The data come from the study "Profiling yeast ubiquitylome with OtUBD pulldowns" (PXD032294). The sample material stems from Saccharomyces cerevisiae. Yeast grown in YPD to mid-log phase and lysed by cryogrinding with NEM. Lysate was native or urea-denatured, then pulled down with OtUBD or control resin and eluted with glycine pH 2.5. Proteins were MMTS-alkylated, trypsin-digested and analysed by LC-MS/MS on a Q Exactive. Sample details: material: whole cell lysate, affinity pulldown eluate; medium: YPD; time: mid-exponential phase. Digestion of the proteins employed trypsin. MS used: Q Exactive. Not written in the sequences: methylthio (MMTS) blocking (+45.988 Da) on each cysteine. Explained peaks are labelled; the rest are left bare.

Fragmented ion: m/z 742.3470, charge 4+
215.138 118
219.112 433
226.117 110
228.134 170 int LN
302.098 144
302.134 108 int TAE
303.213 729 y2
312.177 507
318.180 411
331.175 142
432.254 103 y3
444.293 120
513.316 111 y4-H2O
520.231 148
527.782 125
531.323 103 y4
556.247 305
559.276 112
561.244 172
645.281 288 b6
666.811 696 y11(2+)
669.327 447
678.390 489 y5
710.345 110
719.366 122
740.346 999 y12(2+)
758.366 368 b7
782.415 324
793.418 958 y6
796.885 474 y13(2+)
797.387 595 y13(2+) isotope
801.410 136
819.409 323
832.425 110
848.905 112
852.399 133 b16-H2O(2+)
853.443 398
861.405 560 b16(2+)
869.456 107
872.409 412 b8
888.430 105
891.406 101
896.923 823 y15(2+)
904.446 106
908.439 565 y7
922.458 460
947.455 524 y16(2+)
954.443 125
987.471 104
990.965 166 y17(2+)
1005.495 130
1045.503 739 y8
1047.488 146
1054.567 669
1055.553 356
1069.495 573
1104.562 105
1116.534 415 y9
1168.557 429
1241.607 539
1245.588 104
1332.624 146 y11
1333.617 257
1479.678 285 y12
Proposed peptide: ANSDKELNNSTAEIFSEAHDDFVEKR - 99%
Modifications: none; Molecular formula: C125H192N36O48; Precursor error: -3.4 ppm; Bonds covered: 18 of 25; From protein: Phospholipid-transporting ATPase DRS2 (DRS2, P39524)